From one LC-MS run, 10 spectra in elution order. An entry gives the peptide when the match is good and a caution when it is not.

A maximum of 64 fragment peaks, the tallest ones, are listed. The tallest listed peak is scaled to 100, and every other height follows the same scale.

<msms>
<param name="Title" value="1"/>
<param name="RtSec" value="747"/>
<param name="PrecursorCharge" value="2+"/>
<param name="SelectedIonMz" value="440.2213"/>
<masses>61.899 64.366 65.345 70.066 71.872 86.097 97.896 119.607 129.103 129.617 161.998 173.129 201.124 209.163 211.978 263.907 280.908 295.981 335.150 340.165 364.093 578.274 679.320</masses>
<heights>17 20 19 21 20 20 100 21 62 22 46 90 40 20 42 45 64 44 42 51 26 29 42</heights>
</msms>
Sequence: SLTKDC(cam)R
Assignment confidence: 50%
Ion assignments:
86.10,L/I immonium
173.13,a2
201.12,b2
335.15,y2
340.17,y5^2
578.27,y4
679.32,y5

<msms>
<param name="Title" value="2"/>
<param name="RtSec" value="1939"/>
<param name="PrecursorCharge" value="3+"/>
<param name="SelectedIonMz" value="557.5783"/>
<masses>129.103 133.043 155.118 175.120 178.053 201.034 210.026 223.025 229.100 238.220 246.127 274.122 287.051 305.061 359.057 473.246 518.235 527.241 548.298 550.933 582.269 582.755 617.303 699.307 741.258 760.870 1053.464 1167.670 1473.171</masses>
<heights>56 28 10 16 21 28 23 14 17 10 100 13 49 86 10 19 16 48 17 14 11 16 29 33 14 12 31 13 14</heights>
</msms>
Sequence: C(cam)LDTQPSDHGSPNSR
Assignment confidence: 90%
Modified residues: carbamidomethylation on C1
Calculated mass: 1669.7114 Da
Stretches of unproven order: C1-L2, D3-Q5, P6-H9, G10-S11, P12-S14
Ion assignments:
133.04,a1
175.12,y1
246.13,a2
274.12,b2
473.25,y4
518.24,y10-H2O^2
527.24,y10^2
582.27,y11-H2O^2
582.76,y11-NH3^2
617.30,y6
699.31,y13^2
1053.46,y10

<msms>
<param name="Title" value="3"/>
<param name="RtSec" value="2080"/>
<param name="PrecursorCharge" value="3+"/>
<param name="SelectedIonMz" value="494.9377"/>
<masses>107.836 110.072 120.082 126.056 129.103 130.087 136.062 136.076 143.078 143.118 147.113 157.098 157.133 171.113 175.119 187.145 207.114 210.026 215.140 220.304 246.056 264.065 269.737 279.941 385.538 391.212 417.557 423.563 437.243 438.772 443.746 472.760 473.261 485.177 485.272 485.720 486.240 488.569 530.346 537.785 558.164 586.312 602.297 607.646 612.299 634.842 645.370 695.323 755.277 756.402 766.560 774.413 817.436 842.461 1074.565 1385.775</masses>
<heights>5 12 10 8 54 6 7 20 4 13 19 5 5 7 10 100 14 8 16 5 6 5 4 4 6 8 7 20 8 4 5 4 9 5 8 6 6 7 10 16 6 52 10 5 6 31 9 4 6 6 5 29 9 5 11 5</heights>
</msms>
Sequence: no reliable match

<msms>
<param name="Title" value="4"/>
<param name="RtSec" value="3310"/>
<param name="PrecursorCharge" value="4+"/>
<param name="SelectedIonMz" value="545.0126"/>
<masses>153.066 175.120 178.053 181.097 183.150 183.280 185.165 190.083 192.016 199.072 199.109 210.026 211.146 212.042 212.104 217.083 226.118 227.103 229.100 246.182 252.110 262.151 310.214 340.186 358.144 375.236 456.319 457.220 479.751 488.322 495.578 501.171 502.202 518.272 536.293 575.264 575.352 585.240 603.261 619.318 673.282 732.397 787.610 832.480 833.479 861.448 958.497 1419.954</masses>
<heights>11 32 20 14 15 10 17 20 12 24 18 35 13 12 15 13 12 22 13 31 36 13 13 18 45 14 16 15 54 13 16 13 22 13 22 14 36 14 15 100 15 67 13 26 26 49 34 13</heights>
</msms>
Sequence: not identified

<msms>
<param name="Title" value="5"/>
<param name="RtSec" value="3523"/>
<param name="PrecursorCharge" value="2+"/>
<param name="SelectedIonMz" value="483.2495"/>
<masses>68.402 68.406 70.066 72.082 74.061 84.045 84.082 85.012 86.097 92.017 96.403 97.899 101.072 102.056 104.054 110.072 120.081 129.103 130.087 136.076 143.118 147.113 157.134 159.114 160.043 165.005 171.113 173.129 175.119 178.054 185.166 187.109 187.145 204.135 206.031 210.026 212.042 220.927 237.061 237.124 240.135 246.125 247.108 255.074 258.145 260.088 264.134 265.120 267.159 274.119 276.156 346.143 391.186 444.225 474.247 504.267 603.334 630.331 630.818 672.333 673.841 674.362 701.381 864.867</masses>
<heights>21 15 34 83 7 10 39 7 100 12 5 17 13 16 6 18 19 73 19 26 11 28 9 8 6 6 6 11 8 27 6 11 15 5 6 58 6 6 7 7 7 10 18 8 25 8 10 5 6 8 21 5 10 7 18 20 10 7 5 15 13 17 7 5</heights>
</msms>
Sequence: QYAVLDEK
Assignment confidence: 98%
Modified residues: none
Calculated mass: 964.4866 Da
Stretches of unproven order: Q1-A3
Ion assignments:
72.08,V immonium
84.05,E-H2O immonium
84.08,K-NH3 immonium
86.10,L/I immonium
101.07,a1
102.06,E immonium
129.10,y1-H2O
130.09,y1-NH3
136.08,Y immonium
143.12,AV-CO internal
147.11,y1
171.11,AV internal
258.15,y2-H2O
264.13,a2
274.12,b2-H2O
276.16,y2
346.14,b3-NH3
391.19,y3
444.23,b4-H2O
474.25,parent-H2O^2
504.27,y4
603.33,y5
672.33,b6-H2O

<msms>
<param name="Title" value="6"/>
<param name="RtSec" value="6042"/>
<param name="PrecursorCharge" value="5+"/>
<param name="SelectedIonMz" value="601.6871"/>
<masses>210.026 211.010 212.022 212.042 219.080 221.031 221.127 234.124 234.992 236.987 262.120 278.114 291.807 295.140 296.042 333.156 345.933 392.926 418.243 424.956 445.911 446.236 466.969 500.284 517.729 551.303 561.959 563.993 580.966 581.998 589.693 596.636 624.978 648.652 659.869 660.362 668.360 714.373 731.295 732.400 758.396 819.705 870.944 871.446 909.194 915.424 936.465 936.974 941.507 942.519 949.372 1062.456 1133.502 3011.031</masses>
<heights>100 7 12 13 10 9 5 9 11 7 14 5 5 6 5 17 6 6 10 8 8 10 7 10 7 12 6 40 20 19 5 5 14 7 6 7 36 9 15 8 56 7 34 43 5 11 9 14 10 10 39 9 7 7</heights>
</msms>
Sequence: SMDGARDSEIAMGGYQPHHLSHRQPAR
Assignment confidence: 90%
Modified residues: none
Calculated mass: 3003.3940 Da
Stretches of unproven order: S1-M2, D3-E9, G14-Q16, P17-H18, H19-R27
Ion assignments:
219.08,b2
278.11,GGY internal
445.91,y11^3
551.30,y9^2
561.96,y14^3
580.97,y15^3
668.36,y11^2
870.94,y15^2
871.45,y15^2+i
936.47,y16^2
936.97,y16^2+i
949.37,b9
1062.46,b10
1133.50,b11

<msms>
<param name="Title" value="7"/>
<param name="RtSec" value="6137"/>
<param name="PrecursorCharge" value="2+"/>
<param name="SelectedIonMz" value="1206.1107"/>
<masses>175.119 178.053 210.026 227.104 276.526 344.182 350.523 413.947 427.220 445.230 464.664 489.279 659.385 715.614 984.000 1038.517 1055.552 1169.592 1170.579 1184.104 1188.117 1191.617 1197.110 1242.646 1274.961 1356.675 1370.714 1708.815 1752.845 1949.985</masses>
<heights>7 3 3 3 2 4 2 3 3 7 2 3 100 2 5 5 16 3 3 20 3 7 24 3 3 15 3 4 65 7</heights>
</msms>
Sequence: (ac)-TTVTPSAGRELSNPPSDGISNLR
Assignment confidence: 90%
Modified residues: acetylation on the N-terminus
Calculated mass: 2410.2088 Da
Stretches of unproven order: T1-V3, P5-S12, P14-D17, G18-I19, S20-L22
Ion assignments:
175.12,y1
227.10,b2-H2O
344.18,b3
427.22,b4-H2O
445.23,b4
489.28,y4
659.39,y6
984.00,y19^2
1038.52,y10-NH3
1055.55,y10
1169.59,y11
1197.11,parent-H2O^2
1242.65,b12
1356.68,b13
1752.85,b17
1949.99,y19-NH3

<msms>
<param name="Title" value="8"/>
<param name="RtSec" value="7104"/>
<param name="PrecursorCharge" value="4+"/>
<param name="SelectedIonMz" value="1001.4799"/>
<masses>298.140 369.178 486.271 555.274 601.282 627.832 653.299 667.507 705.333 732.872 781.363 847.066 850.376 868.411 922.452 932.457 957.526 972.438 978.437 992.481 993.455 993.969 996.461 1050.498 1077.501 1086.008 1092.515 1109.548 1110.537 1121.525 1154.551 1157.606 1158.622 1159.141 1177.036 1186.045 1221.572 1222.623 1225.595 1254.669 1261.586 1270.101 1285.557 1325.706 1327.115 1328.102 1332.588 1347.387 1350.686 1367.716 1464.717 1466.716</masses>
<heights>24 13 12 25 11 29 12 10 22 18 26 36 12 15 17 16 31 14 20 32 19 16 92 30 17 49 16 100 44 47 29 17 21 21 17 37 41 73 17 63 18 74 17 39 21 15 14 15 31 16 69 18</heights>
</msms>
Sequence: (ac)-MQTLHQSQLLQNPAEAANNQSESDAPPKQVAQAMER
Assignment confidence: 99%
Modified residues: acetylation on the N-terminus
Calculated mass: 4001.8960 Da
Stretches of unproven order: M1-H5, N19-D24, P27-K28, Q29-V30, A31-R36
Ion assignments:
298.14,PAE internal
369.18,PAEA internal
555.27,b9^2
627.83,y11^2
653.30,b5
705.33,y6
732.87,b12^2
781.36,b6
847.07,y24^3
850.38,b7-H2O
868.41,b7
932.46,y8
978.44,b8-H2O
993.46,y18^2
996.46,b8
1050.50,y19^2
1077.50,y20-NH3^2
1086.01,y20^2
1092.52,b9-NH3
1109.55,b9
1121.53,y21^2
1157.61,y10
1177.04,y22-H2O^2
1186.05,y22^2
1221.57,y23^2
1222.62,b10
1254.67,y11
1261.59,y24-NH3^2
1270.10,y24^2
1325.71,y12
1327.12,y25^2
1350.69,b11
1464.72,b12

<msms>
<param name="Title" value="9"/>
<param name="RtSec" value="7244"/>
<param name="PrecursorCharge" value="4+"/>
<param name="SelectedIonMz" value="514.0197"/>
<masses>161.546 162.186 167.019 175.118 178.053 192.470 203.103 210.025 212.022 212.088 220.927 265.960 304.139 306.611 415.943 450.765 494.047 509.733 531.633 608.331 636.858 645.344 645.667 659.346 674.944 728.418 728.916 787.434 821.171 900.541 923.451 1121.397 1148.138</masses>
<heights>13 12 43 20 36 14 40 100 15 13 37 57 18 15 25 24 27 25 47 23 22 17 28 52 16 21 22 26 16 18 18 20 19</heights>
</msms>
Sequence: TETEHALLEEIKEINQR
Assignment confidence: 90%
Modified residues: none
Calculated mass: 2052.0487 Da
Stretches of unproven order: T1-E2, T3-E4, A6-E10, E13-Q16
Ion assignments:
175.12,y1
203.10,a2
450.77,y7^2
531.63,y13^3
608.33,y15^3
659.35,y5
728.42,y12^2
728.92,y12^2+i
787.43,y6
900.54,y7

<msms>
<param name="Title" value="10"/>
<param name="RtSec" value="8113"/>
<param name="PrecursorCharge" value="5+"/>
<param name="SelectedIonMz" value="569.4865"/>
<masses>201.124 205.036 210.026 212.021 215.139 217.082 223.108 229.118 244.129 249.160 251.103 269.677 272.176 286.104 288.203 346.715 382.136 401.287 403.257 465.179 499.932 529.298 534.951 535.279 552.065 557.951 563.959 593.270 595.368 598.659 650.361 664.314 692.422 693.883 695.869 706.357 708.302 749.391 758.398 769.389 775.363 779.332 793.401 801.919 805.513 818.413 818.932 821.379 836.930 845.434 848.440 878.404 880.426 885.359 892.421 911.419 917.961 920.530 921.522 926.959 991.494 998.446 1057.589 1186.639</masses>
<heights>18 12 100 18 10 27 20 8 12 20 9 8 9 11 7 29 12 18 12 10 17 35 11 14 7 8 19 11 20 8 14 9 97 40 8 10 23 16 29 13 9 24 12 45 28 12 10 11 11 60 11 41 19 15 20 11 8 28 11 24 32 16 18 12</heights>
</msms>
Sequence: VADKYWDLYSSESLEHDLPGHLLR
Assignment confidence: 99%
Modified residues: none
Calculated mass: 2842.3926 Da
Stretches of unproven order: V1-D7, L23-R24
Ion assignments:
201.12,SL internal
217.08,SE internal
223.11,YS-CO internal
229.12,DL internal
244.13,DK internal
251.10,YS internal
269.68,y4^2
288.20,y2
346.72,y6^2
382.14,EHD internal
401.29,y3
403.26,y7^2
465.18,YWD internal
529.30,y9^2
534.95,y14^3
563.96,y15^3
593.27,DKYW internal
595.37,y5
650.36,y11^2
692.42,y6
693.88,y12^2
749.39,y13-H2O^2
758.40,y13^2
793.40,y14-NH3^2
801.92,y14^2
805.51,y7
836.93,y15-NH3^2
845.43,y15^2
878.40,b7
917.96,y16-H2O^2
920.53,y8
926.96,y16^2
991.49,b8
1057.59,y9
1186.64,y10

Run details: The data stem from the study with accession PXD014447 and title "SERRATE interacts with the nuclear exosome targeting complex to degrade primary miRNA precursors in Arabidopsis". The origin of the sample is Arabidopsis thaliana. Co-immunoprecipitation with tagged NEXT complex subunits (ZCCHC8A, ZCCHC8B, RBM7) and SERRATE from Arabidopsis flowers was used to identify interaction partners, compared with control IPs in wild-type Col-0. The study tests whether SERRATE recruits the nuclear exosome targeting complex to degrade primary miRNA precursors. The proteins underwent trypsin digestion. MS used: Q Exactive.